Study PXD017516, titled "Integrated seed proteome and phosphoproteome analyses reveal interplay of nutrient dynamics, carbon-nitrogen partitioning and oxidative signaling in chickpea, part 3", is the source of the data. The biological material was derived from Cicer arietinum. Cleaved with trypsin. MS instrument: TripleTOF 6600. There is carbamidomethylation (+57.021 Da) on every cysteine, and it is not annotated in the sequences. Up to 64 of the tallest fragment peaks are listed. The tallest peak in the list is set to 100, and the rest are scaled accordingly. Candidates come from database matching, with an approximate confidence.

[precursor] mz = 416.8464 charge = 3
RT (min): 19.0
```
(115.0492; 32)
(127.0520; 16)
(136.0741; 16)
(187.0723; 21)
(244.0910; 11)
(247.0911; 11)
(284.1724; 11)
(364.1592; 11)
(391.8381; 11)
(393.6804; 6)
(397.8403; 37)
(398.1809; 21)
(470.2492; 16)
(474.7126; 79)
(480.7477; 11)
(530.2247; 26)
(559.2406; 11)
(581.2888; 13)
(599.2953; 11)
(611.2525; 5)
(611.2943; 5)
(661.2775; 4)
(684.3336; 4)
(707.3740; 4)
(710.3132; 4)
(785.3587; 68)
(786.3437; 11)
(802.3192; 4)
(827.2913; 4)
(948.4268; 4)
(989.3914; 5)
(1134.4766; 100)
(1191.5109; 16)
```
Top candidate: GGGEYGEEWHK, confident
PTMs: none | Monoisotopic mass: 1247.5207 Da | Precursor mass error: -2.7 ppm | Bonds covered: 7 of 10 | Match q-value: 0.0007 | Protein: Prolyl endopeptidase (LOC101509843, A0A1S2Y5Y8) | Position in protein: 518-528 | Precursor neutral mass: 1247.517 Da
Peak assignments: 115.0492 (b2), 136.0741 (imm(Y)), 187.0723 (int. GE), 244.0910 (int. GGE), 284.1724 (y2), 397.8403 (y10³⁺), 470.2492 (y3), 474.7126 (y7²⁺), 530.2247 (y8-H2O²⁺), 559.2406 (y9-NH3²⁺), 581.2888 (y4-H2O), 599.2953 (y4), 710.3132 (y5-H2O), 785.3587 (y6), 948.4268 (y7), 1134.4766 (y9), 1191.5109 (y10)